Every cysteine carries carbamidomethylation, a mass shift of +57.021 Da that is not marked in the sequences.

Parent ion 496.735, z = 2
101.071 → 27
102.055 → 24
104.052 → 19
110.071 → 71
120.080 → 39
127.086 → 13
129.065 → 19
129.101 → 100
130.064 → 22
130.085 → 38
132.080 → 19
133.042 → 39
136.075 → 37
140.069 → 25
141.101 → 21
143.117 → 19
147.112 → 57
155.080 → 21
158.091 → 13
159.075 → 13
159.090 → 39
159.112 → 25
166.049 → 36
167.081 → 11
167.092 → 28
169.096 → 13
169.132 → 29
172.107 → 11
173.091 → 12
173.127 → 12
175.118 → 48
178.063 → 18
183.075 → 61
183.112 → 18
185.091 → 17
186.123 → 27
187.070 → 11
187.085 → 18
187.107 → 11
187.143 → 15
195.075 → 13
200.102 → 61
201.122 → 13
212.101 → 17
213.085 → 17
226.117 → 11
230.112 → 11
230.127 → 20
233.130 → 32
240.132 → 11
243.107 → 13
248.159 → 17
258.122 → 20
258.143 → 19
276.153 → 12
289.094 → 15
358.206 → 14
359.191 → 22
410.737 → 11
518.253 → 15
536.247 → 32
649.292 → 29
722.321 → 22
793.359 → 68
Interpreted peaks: 101.071 [immonium Q]; 129.101 [y1-H2O]; 130.085 [y1-NH3]; 133.042 [immonium C(cam)]; 147.112 [y1]; 159.090 [immonium W]; 172.107 [a2]; 183.075 [b2-NH3]; 200.102 [b2]; 248.159 [y2]; 358.206 [y3-H2O]; 359.191 [y3-NH3]; 536.247 [y4]; 722.321 [y5]; 793.359 [y6]
Possible identities:
1. AQAWCQTK - 0.99
Modifications: only the fixed ones | Elemental formula: C42H65N13O13S | Calculated monoisotopic mass: 991.4546 Da | Explained intensity: 38% | Bond coverage: 5 of 7 | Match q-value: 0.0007 | Neutral mass: 991.455 Da

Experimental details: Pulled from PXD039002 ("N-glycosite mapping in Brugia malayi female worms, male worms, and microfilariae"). Species sampled: Brugia malayi. Sample details: material: microfilariae; time: microfilariae; treatment: PNGase F deglycosylation in 18O water; extract: total tryptic peptides (no enrichment). Proteolysis: trypsin. Acquired on Q Exactive with HCD.